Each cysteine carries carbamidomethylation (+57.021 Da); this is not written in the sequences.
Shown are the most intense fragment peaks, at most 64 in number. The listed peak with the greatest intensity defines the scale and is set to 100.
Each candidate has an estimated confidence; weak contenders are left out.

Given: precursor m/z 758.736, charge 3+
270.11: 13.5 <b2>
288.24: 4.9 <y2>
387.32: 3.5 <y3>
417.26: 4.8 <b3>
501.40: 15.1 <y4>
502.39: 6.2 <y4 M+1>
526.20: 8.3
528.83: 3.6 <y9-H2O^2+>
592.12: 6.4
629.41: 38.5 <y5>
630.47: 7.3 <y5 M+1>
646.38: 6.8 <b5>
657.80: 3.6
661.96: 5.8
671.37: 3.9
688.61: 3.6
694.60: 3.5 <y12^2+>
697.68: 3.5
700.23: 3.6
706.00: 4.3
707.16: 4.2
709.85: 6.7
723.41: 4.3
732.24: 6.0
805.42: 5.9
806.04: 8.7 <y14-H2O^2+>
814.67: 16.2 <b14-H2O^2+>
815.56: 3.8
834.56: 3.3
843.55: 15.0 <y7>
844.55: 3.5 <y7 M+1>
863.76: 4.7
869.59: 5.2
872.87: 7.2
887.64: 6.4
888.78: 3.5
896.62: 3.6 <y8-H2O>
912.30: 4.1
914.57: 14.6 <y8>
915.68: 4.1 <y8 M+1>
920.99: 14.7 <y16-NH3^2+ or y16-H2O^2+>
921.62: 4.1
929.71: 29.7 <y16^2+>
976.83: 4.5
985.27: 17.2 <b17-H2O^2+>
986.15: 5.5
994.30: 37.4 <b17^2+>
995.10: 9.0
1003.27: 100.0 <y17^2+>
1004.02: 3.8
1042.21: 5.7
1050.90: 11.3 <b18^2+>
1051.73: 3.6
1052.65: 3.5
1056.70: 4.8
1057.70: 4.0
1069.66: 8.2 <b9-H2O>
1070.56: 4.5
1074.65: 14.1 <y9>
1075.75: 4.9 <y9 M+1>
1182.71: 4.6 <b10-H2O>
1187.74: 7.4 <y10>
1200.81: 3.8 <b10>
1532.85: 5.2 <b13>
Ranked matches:
1) [Formyl]-IQFNDLQSLLCATLQNVLR (80%)

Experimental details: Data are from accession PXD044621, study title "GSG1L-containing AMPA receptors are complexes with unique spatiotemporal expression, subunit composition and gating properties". The sample was obtained from Rattus norvegicus. The study characterises AMPA receptor complexes containing the auxiliary subunit GSG1L in rat brain. GSG1L-containing complexes were affinity purified from solubilized brain membranes of wild-type rats with three anti-GSG1L antibodies, with GSG1L knockout brain as negative control, and co-purified proteins were quantified by LC-MS/MS. The protein sample was treated with trypsin for digestion. The mass spectrometer was LTQ Orbitrap Elite. Fragment m/z values are accurate only to about 0.5.